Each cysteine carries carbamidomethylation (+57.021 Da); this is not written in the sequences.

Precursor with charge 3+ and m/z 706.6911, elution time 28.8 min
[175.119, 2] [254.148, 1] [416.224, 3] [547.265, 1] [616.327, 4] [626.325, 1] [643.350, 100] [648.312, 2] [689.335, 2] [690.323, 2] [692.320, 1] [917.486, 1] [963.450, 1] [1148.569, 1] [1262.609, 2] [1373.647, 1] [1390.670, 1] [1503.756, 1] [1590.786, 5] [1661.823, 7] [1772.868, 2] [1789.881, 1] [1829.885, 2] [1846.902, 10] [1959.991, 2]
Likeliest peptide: ASLGQASIQNGKDSLTMPGSR
Posterior probability: 99%
Close rivals: none found
Error: -1.0 ppm | Explained intensity: 30% | Bond coverage: 14 of 20 | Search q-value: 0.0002 | Observed mass: 2117.051 Da | Stretches of unproven order: A1-S2, G11-K12, D13-L15, P18-S20
Fragment annotation: y1 175.119, b3-H2O 254.148, y4 416.224, y5 547.265, y6 648.312, y9 963.450, y11 1148.569, y12 1262.609, y13-NH3 1373.647, y13 1390.670, y14 1503.756, y15 1590.786, y16 1661.823, y17-NH3 1772.868, y17 1789.881, y18-NH3 1829.885, y18 1846.902, y19 1959.991

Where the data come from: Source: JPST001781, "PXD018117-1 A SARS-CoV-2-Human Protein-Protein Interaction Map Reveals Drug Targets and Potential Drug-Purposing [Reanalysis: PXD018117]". Cleavage enzyme: trypsin. The instrument used was Q Exactive Plus.